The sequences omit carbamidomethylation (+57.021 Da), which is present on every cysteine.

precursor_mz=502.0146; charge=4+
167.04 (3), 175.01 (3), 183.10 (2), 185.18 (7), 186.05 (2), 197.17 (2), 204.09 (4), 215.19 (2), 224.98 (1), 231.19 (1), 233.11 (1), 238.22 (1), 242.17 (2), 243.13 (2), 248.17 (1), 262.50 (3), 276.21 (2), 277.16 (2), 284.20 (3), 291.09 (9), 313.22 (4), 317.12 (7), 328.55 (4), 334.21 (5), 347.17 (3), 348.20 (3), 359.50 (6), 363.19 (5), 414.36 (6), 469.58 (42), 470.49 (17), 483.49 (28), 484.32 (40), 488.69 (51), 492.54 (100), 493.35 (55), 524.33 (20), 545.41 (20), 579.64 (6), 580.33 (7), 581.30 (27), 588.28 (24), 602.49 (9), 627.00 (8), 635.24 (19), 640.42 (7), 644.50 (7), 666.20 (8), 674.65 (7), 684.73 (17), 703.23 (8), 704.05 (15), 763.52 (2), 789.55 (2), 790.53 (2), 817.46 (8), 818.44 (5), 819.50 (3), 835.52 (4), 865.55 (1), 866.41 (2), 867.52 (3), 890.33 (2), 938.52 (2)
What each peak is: 185.18 y1, 215.19 a2, 291.09 y5 2+, 313.22 y2, 524.33 y4, 545.41 y14 3+, 580.33 b10 2+, 581.30 y5, 635.24 b11-H2O 2+, 644.50 b11 2+, 704.05 b12-H2O 2+, 817.46 y14 2+
Ranking:
1) ELEK(+8.01)R(+10.01)PYAPGQHGPNQR(+10.01), near certain, 99%
Mods: a heavy SILAC label on K4, a heavy SILAC label on R5 and a heavy SILAC label on R17
Formula: C67[13C]18H133N19[15N]10O26
Calculated mass: 2004.0284 Da
Backbone bonds with an ion: 7 of 16
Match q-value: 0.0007
Protein match: Small ribosomal subunit protein uS4 (rpsD, A6QHQ3)
Organism: Staphylococcus aureus

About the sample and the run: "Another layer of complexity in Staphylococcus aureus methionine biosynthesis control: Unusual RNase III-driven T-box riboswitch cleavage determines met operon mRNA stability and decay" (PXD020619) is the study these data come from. The sample is from Staphylococcus aureus subsp. aureus str. Newman. Protein cleavage by trypsin. Low-resolution MS/MS; allow 0.5 m/z on fragment masses.